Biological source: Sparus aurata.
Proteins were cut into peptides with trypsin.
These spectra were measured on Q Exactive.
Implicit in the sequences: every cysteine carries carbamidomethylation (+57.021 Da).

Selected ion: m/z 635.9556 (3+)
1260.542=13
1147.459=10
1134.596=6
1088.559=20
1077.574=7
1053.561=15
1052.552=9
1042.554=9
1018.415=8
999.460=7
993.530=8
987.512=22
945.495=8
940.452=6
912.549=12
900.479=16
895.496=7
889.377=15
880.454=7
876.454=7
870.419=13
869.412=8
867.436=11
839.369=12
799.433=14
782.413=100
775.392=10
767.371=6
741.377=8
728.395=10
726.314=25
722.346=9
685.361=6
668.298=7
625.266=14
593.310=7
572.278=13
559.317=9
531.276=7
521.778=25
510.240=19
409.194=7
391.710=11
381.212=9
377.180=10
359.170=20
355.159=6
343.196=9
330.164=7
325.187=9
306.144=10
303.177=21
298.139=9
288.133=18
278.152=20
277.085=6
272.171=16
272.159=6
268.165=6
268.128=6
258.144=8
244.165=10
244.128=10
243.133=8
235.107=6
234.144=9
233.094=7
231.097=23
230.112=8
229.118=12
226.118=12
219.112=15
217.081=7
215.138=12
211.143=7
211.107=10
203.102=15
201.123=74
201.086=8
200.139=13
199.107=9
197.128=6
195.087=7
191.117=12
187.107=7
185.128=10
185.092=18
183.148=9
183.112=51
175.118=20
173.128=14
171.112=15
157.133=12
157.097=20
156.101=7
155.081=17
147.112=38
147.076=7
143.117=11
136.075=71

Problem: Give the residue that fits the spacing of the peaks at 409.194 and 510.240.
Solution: They sit 101.046 apart, and that matches threonine (T) (residue mass 101.048).

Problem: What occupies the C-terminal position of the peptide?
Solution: Residue: lysine (K).

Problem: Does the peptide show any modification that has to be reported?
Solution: No modifications to list.

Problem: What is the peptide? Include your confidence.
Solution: EVSSDKLEEYTDTMMK (prob. 99%)

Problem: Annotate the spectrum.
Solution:
  201.123 a2
  136.075 Y immonium
  147.112 y1
  726.314 y6
  278.152 y2
  510.240 y4
  889.377 y7
  625.266 y5
  870.419 b8-H2O
  1260.542 y10
  229.118 b2
  839.369 y14(2+)
  1147.459 y9
  211.107 b2-H2O
  298.139 b3-H2O
  1018.415 y8
  741.377 b7-H2O
  999.460 b9-H2O
  409.194 y3

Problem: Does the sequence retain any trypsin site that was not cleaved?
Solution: The enzyme failed to cut after K6, giving a count of 1.

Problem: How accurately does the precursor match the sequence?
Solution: Calculated m/z 635.9534 implies an error of +3.5 ppm.

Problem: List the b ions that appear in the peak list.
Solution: b2.

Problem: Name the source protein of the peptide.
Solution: Secretagogin (SCGN, A0A671TMT2), residues 140 to 155.